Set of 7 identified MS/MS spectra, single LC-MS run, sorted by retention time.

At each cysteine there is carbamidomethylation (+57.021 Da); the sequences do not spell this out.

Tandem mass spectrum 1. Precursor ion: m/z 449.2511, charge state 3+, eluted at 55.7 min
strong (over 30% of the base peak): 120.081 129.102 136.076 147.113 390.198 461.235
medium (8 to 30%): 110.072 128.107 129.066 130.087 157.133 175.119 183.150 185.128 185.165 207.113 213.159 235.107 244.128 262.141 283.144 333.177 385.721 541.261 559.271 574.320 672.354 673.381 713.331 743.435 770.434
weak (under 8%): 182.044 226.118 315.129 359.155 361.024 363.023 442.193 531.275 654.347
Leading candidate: KDDTVIVIAGADK with an M+1 precursor
Posterior probability: 0.99
What each peak is:
| m/z | ion |
|---|---|
| 129.066 | int(AG) |
| 129.102 | y1-H2O |
| 130.087 | y1-NH3 |
| 147.113 | y1 |
| 157.133 | int(IA-CO) |
| 185.128 | int(IA) |
| 185.165 | int(VI-CO) |
| 213.159 | int(VI) |
| 226.118 | b2-H2O |
| 244.128 | b2 |
| 262.141 | y2 |
| 315.129 | int(AGAD) |
| 333.177 | y3 |
| 359.155 | b3 |
| 390.198 | y4 |
| 442.193 | b4-H2O |
| 461.235 | y5 |
| 531.275 | a5 |
| 541.261 | b5-H2O |
| 559.271 | b5 |
| 574.320 | y6 |
| 654.347 | b6-H2O |
| 672.354 | b6 |
| 673.381 | y7 |

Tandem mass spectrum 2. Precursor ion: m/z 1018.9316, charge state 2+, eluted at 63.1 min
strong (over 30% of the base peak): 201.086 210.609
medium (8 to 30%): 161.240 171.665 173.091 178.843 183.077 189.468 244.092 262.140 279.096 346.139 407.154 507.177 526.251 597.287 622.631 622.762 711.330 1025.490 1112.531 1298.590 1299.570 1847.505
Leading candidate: EAYDQMDASSNLNATYDK with an M+1 precursor
Posterior probability: 0.90
What each peak is:
| m/z | ion |
|---|---|
| 173.091 | a2 |
| 183.077 | b2-H2O |
| 201.086 | b2 |
| 244.092 | int(DQ) |
| 262.140 | y2 |
| 279.096 | int(YD) |
| 346.139 | b3-H2O |
| 407.154 | int(YDQ) |
| 526.251 | y4 |
| 597.287 | y5 |
| 711.330 | y6 |
| 1025.490 | y9 |
| 1112.531 | y10 |
| 1298.590 | y12 |

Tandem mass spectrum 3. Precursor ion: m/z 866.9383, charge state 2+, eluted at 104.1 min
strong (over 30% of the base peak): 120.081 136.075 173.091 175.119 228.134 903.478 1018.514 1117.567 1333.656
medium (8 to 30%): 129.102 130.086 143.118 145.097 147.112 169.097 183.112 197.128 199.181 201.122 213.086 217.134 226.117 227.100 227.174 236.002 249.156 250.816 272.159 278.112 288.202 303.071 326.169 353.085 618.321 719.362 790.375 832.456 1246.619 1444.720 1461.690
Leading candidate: TAVQSEVN[Deamidated]ALTNELSR
Posterior probability: 0.99
What each peak is:
| m/z | ion |
|---|---|
| 145.097 | a2 |
| 173.091 | b2 |
| 175.119 | y1 |
| 183.112 | int(LS-H2O) |
| 201.122 | int(LS) |
| 228.134 | int(VQ) |
| 272.159 | b3 |
| 618.321 | y5 |
| 719.362 | y6 |
| 832.456 | y7 |
| 903.478 | y8 |
| 1018.514 | y9 |
| 1117.567 | y10 |
| 1246.619 | y11 |
| 1333.656 | y12 |
| 1461.690 | y13 |

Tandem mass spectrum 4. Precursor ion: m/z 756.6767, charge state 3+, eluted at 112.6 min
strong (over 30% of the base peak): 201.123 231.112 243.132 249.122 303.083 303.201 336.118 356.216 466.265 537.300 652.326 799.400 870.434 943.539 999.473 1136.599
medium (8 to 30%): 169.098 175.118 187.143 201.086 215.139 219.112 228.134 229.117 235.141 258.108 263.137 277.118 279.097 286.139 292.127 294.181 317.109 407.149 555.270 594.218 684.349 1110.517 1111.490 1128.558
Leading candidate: EFYDGLNSDVQEAFDAYGVK with an M+1 precursor
Posterior probability: 0.90
What each peak is:
| m/z | ion |
|---|---|
| 201.086 | int(EA) |
| 219.112 | int(AF) |
| 228.134 | int(LN) |
| 249.122 | a2 |
| 258.108 | int(QE) |
| 277.118 | b2 |
| 279.097 | int(YD) |
| 286.139 | int(DGL) |
| 292.127 | int(AYG) |
| 303.201 | y3 |
| 317.109 | int(NSD) |
| 336.118 | int(YDG) |
| 407.149 | int(DAYG) |
| 466.265 | y4 |
| 537.300 | y5 |
| 555.270 | y10-H2O++ |
| 594.218 | b5-H2O |
| 652.326 | y6 |
| 799.400 | y7 |
| 870.434 | y8 |
| 999.473 | y9 |
| 1110.517 | y10-NH3 |

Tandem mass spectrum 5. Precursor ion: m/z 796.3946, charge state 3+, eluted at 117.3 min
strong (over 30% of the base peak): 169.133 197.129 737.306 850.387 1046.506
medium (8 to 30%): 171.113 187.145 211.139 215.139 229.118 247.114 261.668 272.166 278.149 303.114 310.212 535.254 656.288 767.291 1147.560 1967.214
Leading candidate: MNQYETVFILTPVLSDEQMK with an M+1 precursor
Posterior probability: 0.90
What each peak is:
| m/z | ion |
|---|---|
| 169.133 | int(PV-CO) |
| 187.145 | int(LT-CO) |
| 197.129 | int(PV) |
| 215.139 | int(LT) |
| 278.149 | y2 |
| 310.212 | int(PVL) |
| 535.254 | y4 |
| 737.306 | y6 |
| 767.291 | b6 |
| 850.387 | y7 |
| 1046.506 | y9 |
| 1147.560 | y10 |

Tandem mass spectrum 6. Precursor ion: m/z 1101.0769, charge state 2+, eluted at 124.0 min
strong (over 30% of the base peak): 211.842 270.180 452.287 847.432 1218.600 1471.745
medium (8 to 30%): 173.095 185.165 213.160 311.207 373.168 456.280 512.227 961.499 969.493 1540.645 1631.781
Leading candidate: VLGVSLCPGVEEITELIEDK with an M+1 precursor
Posterior probability: 0.90
What each peak is:
| m/z | ion |
|---|---|
| 185.165 | a2 |
| 213.160 | b2 |
| 270.180 | b3 |
| 373.168 | y3-H2O |
| 456.280 | b5 |
| 512.227 | int(PGVEE) |
| 847.432 | y7 |
| 1218.600 | y10 |
| 1471.745 | y13 |
| 1631.781 | y14 |

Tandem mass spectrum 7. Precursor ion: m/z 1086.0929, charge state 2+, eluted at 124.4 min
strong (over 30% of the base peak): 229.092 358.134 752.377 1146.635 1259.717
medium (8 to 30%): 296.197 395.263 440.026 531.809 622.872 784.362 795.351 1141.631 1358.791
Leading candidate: NNELNNLVLPVVVSEEFLK with an M+1 precursor
Posterior probability: 0.90
What each peak is:
| m/z | ion |
|---|---|
| 229.092 | b2 |
| 296.197 | int(PVV) |
| 358.134 | b3 |
| 395.263 | int(PVVV) |
| 752.377 | y6 |
| 1146.635 | y10 |
| 1259.717 | y11 |
| 1358.791 | y12 |

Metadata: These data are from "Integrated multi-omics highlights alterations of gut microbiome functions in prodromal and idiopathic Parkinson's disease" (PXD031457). Multi-omics study (metagenomics, metatranscriptomics, metabolomics and metaproteomics) of fecal microbiomes from people with Parkinson's disease, people with idiopathic REM sleep behaviour disorder (a prodrome of Parkinson's disease) and healthy controls. These runs are label-free metaproteomics of stool samples, aimed at functional differences of the gut microbiome between the groups. Recorded for this sample: organism: human gut metagenome; material: feces. Cleaved with trypsin. The measurements were made on Q Exactive HF.